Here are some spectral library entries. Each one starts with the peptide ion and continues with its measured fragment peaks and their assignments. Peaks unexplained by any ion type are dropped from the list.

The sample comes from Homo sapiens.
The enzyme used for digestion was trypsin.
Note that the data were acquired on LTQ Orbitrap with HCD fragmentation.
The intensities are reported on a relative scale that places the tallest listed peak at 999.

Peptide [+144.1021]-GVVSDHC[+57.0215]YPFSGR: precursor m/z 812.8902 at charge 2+
(110.0713; 637) <Imm-H>
(112.0865; 142) <Imm-R-NH3>
(120.0805; 339) <Imm-F>
(136.0753; 241) <Imm-Y>
(145.1080; 298) <tag ion>
(158.0917; 288) <y1-NH3>
(175.1186; 466) <y1>
(273.2080; 585) <a2>
(301.2026; 793) <b2>
(372.2755; 540) <a3>
(400.2708; 591) <b3>
(466.2391; 195) <y4>
(469.2922; 329) <b4-H2O>
(563.2941; 872) <y5>
(602.3298; 999) <b5>
(726.3544; 292) <y6>
(804.3741; 132) <precursor-NH3++>
How sure: very high

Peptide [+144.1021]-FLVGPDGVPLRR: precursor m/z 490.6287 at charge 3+
(120.0808; 999) <Imm-F>
(145.1080; 338) <tag ion>
(175.1189; 538) <y1>
(271.1820; 470) <y4++>
(349.2265; 412) <y6++>
(405.2613; 234) <b2>
(476.3341; 136) <a3>
(483.7773; 144) <y9++>
(504.3297; 191) <b3>
(524.3290; 358) <y4-NH3>
(541.3569; 396) <y4>
(561.3519; 167) <b4>
How sure: very high

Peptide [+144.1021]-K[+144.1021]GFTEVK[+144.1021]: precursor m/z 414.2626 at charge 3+
(120.0809; 132) <Imm-F>
(209.1610; 131) <b1++>
(291.2175; 999) <y1>
(311.2049; 173) <b3++>
(352.7234; 373) <b4-H2O++>
(361.7286; 60) <b4++>
(390.2863; 972) <y2>
(408.2586; 321) <precursor-H2O+++>
(417.2449; 96) <b5-H2O++>
(426.2498; 252) <b5++>
(501.3188; 399) <y3-H2O>
(519.3293; 170) <y3>
(593.4073; 128) <a3>
(620.3773; 264) <y4>
(704.4402; 73) <b4-H2O>
How sure: high